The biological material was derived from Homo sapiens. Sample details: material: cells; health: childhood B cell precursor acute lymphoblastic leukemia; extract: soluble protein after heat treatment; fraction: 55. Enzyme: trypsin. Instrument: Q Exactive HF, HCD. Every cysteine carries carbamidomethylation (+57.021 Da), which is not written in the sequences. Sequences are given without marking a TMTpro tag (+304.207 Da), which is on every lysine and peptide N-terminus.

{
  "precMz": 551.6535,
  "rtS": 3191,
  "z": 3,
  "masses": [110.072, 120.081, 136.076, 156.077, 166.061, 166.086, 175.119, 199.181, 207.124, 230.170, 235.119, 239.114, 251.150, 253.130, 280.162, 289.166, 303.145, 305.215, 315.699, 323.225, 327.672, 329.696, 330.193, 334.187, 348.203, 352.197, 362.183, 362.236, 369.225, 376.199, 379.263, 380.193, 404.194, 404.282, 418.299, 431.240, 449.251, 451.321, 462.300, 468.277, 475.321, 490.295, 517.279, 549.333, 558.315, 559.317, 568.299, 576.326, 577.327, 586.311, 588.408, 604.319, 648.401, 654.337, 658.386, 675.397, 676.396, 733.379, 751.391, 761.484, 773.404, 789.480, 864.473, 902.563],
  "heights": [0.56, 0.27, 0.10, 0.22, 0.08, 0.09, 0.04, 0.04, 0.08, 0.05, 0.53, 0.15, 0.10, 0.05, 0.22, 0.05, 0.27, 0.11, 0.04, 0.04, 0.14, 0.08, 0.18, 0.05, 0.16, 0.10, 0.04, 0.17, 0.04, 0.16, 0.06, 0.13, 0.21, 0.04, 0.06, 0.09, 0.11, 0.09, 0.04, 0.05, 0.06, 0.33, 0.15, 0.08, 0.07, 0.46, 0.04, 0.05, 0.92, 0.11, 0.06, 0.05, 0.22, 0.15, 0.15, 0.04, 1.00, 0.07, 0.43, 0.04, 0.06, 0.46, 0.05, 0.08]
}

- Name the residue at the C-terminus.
  The residue is phenylalanine (F).

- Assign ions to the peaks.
  y1 (166.086), y2 (303.145), y3 (404.194), y4 (517.279), y5 (654.337), y5++ (327.672), y6 (751.391), y6++ (376.199), y7 (864.473), b1 (362.236), b2 (490.295), b3 (577.327), b4 (676.396), b5 (789.480), b6 (902.563), y6-H2O (733.379), b3-H2O (559.317), b4-H2O (658.386), a2 (462.300), a3 (549.333), a4 (648.401), a5 (761.484), internal PH-CO (207.124), internal PH (235.119), internal TH (239.114), internal HL (251.150), internal HLT-H2O (334.187), internal LPH (348.203), internal HLT (352.197), internal PHLT (449.251), internal PHLTH (586.311), imm(H) (110.072), imm(F) (120.081), whole tag (305.215)

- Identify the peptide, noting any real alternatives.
  - GQSVILPHLTHF, probability 99%

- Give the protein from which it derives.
  RCC1 and BTB domain-containing protein 1 (RCBTB1, Q8NDN9), residues 315 to 326 (shared; other genes: 1).